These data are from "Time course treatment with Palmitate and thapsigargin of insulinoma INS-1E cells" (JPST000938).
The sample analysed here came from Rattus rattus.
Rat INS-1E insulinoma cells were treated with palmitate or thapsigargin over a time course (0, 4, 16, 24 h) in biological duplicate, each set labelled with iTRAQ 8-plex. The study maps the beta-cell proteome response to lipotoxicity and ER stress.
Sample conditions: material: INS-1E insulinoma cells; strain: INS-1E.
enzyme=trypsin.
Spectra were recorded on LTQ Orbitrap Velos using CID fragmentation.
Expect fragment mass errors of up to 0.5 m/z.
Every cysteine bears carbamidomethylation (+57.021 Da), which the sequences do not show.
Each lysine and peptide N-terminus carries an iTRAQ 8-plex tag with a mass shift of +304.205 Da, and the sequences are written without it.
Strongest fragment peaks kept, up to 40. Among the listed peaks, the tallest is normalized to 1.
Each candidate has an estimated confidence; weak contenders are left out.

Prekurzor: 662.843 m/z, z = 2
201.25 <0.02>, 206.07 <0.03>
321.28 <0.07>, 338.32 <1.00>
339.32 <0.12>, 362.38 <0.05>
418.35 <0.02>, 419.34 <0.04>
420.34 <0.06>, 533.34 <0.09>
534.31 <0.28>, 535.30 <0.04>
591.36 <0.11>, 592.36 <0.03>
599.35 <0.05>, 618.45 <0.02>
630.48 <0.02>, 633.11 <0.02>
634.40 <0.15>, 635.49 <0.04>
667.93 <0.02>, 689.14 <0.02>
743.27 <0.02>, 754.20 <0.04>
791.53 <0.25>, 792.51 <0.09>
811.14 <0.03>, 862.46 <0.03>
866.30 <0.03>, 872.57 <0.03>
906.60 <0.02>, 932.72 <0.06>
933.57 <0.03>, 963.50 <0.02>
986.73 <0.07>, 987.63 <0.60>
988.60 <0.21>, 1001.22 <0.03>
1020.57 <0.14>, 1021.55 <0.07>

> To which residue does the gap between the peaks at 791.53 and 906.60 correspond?
The step is 115.07; aspartate (D) has residue mass 115.03 and matches it.

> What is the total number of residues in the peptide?
It contains 10 residues.

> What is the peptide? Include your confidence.
  GGDGAPIDYR [0.99]

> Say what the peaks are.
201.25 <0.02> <none>, 206.07 <0.03> <none>
321.28 <0.07> <y2-NH3>, 338.32 <1.00> <y2>
339.32 <0.12> <none>, 362.38 <0.05> <b1>
418.35 <0.02> <none>, 419.34 <0.04> <b2>
420.34 <0.06> <none>, 533.34 <0.09> <none>
534.31 <0.28> <b3>, 535.30 <0.04> <b3 isotope>
591.36 <0.11> <b4>, 592.36 <0.03> <b4 isotope>
599.35 <0.05> <none>, 618.45 <0.02> <none>
630.48 <0.02> <none>, 633.11 <0.02> <none>
634.40 <0.15> <a5>, 635.49 <0.04> <none>
667.93 <0.02> <none>, 689.14 <0.02> <none>
743.27 <0.02> <none>, 754.20 <0.04> <none>
791.53 <0.25> <y7>, 792.51 <0.09> <y7 isotope>
811.14 <0.03> <none>, 862.46 <0.03> <none>
866.30 <0.03> <none>, 872.57 <0.03> <b7>
906.60 <0.02> <y8>, 932.72 <0.06> <none>
933.57 <0.03> <none>, 963.50 <0.02> <y9>
986.73 <0.07> <none>, 987.63 <0.60> <b8>
988.60 <0.21> <b8 isotope>, 1001.22 <0.03> <none>
1020.57 <0.14> <none>, 1021.55 <0.07> <none>

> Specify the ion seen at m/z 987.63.
m/z 987.63 represents b8, namely the first 8 residues (GGDGAPID), charge 1+.

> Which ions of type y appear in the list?
y2, y7, y8 and y9.

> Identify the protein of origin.
RNA binding motif protein 6 (Rbm6, A0A8I6A326, Rattus norvegicus), residues 138 to 147.

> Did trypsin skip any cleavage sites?
No.